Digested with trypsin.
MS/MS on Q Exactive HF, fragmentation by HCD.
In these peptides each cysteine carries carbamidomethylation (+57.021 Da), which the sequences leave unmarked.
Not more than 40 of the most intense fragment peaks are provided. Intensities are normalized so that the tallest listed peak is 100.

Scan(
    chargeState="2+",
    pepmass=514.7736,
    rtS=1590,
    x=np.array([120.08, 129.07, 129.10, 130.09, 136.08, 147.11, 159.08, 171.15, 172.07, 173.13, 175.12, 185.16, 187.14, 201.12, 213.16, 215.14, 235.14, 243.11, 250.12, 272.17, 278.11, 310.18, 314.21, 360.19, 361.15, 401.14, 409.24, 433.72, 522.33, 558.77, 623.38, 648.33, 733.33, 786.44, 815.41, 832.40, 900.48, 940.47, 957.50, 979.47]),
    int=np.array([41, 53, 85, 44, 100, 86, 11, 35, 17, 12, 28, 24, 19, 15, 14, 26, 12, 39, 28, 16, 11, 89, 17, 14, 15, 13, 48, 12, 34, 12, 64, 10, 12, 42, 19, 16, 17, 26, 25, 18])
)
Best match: AGNYTIVYK
Chance of being right: 99%
Next best: none
Modifications: none
Molecular formula: C48H73N11O14
Calculated mass: 1027.5338 Da
Error: -1.2 ppm
Intensity explained: 74%
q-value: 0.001
Order not fixed by the main ion series: none
Peak assignments:
129.07 → b2
129.10 → y1-H2O
130.09 → y1-NH3
136.08 → Imm-Y
147.11 → y1
172.07 → internal GN
185.16 → internal IV-CO
187.14 → internal TI-CO
213.16 → internal IV
215.14 → internal TI
243.11 → b3
250.12 → internal NY-CO
278.11 → internal NY
310.18 → y2
314.21 → internal TIV
409.24 → y3
522.33 → y4
623.38 → y5
786.44 → y6
900.48 → y7
940.47 → y8-NH3
957.50 → y8